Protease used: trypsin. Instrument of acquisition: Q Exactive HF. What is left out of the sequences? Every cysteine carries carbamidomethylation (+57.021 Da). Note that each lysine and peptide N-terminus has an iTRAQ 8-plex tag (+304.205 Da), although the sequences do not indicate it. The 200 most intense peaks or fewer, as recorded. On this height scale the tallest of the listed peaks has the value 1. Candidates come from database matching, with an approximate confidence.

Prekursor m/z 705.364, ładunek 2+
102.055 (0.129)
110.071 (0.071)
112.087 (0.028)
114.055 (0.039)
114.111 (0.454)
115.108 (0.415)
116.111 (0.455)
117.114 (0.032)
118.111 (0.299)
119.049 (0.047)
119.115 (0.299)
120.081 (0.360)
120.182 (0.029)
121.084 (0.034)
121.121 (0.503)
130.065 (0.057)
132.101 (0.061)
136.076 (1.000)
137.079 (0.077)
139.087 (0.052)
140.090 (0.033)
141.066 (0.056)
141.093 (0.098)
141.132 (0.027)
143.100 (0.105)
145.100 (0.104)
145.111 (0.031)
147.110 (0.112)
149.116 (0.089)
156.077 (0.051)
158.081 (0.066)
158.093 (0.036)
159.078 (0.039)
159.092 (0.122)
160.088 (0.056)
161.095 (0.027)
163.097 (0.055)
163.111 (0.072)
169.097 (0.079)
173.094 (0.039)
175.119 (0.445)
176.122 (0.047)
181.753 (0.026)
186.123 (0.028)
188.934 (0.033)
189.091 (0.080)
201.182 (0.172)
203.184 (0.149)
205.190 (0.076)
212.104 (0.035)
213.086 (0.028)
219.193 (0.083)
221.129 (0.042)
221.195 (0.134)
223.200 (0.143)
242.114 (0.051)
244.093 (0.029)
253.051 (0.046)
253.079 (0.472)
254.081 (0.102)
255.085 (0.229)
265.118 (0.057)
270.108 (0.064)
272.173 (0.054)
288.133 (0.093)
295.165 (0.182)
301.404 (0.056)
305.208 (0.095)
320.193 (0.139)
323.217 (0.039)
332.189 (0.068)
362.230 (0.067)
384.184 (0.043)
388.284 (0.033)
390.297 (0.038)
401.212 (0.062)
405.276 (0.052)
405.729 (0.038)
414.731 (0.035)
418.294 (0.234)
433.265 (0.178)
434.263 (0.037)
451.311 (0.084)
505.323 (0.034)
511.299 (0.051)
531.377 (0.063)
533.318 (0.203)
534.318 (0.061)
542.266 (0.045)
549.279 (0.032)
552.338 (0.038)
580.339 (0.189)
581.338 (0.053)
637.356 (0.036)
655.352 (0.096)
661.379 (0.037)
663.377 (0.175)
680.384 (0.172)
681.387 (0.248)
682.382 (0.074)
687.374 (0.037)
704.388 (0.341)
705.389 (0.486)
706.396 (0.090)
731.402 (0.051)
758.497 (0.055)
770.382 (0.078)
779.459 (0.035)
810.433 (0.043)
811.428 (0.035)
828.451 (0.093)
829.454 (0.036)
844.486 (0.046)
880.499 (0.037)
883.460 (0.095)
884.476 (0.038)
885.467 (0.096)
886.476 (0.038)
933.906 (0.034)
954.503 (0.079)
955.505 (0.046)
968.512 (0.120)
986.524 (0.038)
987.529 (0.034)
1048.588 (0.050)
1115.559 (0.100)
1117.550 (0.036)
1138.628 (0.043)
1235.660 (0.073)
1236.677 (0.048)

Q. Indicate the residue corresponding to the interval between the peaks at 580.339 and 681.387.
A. For a gap of 101.048, the match is threonine (T), with residue mass 101.048.

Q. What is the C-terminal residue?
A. Leucine or isoleucine, written L/I.

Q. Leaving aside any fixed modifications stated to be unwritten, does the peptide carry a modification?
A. No, nothing to report.

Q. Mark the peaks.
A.
y1 +L	132.10
y2 +Y	295.17
b1 +G	362.23
b2 +A	433.27
b3 +F	580.34
b4 +T	681.39
b5 +F	828.45
b6 +G	885.47
b7 +T	986.52
b8 +E	1115.56
b4-H2O	663.38
b5-H2O	810.43
b7-H2O	968.51
a2	405.28
a3	552.34
immonium E	102.06
immonium Y	136.08
cleaved tag	305.21
reporter ion	114.11
reporter ion	115.11
reporter ion	116.11
reporter ion	117.11
reporter ion	118.11
reporter ion	119.12
reporter ion	121.12
immonium Y iso1	137.08
b3 iso1	581.34
b5 iso1	829.45
b6 iso1	886.48
b7 iso1	987.53

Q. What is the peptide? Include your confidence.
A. GAFTFGTEYL
Conf.: 0.99

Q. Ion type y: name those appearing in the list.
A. y1 and y2.